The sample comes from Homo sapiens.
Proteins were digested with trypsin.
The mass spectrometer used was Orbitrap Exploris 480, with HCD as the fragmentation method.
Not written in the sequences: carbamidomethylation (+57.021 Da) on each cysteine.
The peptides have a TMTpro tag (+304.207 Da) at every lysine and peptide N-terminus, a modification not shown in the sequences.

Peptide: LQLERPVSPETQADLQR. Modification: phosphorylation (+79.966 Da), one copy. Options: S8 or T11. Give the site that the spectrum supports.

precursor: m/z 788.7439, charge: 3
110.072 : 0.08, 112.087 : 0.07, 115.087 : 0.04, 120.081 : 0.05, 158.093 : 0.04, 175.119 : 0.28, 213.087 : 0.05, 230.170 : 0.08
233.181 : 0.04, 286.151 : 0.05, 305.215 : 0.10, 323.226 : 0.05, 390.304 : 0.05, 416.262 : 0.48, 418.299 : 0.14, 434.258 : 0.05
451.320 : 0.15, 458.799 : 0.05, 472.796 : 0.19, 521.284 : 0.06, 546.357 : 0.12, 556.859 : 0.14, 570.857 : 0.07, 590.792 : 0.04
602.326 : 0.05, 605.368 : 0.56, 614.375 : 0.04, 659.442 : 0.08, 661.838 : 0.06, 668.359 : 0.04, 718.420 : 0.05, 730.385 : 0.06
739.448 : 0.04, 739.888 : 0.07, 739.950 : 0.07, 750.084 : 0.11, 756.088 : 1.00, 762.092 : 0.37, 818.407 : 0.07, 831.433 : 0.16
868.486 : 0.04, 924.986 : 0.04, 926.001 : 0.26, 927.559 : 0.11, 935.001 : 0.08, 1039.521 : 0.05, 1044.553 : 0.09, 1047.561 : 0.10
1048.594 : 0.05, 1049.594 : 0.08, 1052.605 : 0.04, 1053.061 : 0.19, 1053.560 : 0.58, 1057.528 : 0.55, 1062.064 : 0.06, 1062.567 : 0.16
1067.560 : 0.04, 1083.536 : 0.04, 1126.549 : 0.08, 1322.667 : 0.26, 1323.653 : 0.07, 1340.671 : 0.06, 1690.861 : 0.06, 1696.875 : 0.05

Ion(s) y7 at 831.433 and y9 at 1057.528: match for S8, no match for T11. The modified site is S8, giving LQLERPVS(ph)PETQADLQR.

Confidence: 0.99
Ions assigned:
m/z 112.087: immonium R-NH3
m/z 158.093: y1-NH3
m/z 175.119: y1
m/z 286.151: y2-NH3
m/z 305.215: cleaved tag
m/z 390.304: a1
m/z 416.262: y3
m/z 418.299: b1
m/z 472.796: b5^2
m/z 546.357: b2
m/z 570.857: b7^2
m/z 602.326: y5
m/z 605.368: b8-H3PO4^2
m/z 659.442: b3
m/z 661.838: y12-H3PO4^2
m/z 718.420: b10-H3PO4^2
m/z 730.385: y6
m/z 739.888: y13-H3PO4^2
m/z 756.088: parent-H3PO4^3
m/z 831.433: y7
m/z 868.486: b13-H3PO4^2
m/z 924.986: y16-H3PO4^2
m/z 926.001: b14-H3PO4^2
m/z 927.559: b5-NH3
m/z 1039.521: y9-H2O
m/z 1057.528: y9
m/z 1126.549: y10-H3PO4
m/z 1322.667: y12-H3PO4